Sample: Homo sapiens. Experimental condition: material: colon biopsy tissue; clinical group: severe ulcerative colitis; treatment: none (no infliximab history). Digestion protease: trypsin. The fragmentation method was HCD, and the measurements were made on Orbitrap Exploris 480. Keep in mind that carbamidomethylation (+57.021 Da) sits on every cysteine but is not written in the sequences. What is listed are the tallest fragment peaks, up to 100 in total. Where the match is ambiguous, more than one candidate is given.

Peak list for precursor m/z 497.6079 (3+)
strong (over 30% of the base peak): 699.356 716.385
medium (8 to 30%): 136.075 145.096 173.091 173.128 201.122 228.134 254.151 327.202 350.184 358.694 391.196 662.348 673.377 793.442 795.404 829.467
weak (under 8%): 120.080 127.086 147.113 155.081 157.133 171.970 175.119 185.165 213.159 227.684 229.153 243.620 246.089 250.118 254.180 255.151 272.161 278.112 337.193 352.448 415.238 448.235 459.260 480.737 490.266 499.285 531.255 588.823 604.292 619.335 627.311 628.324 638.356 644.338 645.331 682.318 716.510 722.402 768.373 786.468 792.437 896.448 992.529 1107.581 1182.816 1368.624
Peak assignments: 136.075 imm Y, 145.096 a2, 155.081 b2-H2O, 173.091 b2, 173.128 int TV-CO, 175.119 y1, 185.165 int VL-CO, 201.122 int TV, 213.159 int VL, 228.134 int LN, 250.118 int NY-CO, 254.151 b3-H2O, 272.161 b3, 278.112 int NY, 327.202 int VLN, 350.184 y5-NH3 2+, 358.694 y5 2+, 391.196 int LNY, 415.238 y6 2+, 448.235 y3, 490.266 int VLNY, 499.285 b5, 619.335 y4, 644.338 b6-H2O, 645.331 b6-NH3, 662.348 b6, 699.356 y5-NH3, 716.385 y5, 829.467 y6, 992.529 y7
Interpretation: ATVLNYLPK[Carbamyl]CIR
Confidence: 0.90
Other possibilities: none
Mods: carbamylation on K9
Formula: C66H111N19O18S
Error: -3.8 ppm
Matched intensity: 69%
Order not fixed by the main ion series: A1-T2, L4-N5, C10-I11